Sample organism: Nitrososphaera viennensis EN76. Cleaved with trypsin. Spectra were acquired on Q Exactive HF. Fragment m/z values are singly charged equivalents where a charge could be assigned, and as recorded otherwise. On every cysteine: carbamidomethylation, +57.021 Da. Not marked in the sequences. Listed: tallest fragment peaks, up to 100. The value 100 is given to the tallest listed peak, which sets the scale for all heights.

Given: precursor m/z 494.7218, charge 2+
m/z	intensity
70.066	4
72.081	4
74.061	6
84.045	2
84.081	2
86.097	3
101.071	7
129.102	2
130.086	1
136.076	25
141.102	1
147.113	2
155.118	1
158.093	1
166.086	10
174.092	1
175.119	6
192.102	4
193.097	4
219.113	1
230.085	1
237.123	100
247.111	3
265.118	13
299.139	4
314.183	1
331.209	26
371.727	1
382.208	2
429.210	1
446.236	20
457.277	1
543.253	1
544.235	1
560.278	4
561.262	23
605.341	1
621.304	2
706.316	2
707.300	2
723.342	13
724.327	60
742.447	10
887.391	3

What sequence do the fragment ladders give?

The precursor sits at m/z 494.7218 with charge 2+, so the neutral mass is 987.429 Da.

y ladder (C-terminus first), start = water + proton (19.018):
y1 175.119: +156.101 = R
y? 331.209: +156.090 = a gap that may be R, or G + V (this step gives no order)
y? 446.236: +115.027 = D
y? 561.262: +115.026 = perhaps D
y? 724.327: +163.065 = Y
y? 887.391: +163.064 = Y
Final y -> MH+: 101.05 = T

Result: TYY[gap 115.026]D[gap 156.090]R, incomplete where a mass is shown.

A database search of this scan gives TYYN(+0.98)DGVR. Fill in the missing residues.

The gap of 115.026 is N(+0.98), calculated 115.027.
The gap of 156.090 is GV, calculated 156.090.
Its calculated mass is 987.430 Da, and the precursor gives 987.429.

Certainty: 99%
Ion assignments: 72.081 imm(V), 74.061 a1, 136.076 imm(Y), 158.093 y1-NH3, 175.119 y1, 237.123 a2, 247.111 b2-H2O, 265.118 b2, 314.183 y3-NH3, 331.209 y3, 429.210 y4-NH3, 446.236 y4, 543.253 y5-H2O, 544.235 y5-NH3, 561.262 y5, 706.316 y6-H2O, 707.300 y6-NH3, 724.327 y6, 887.391 y7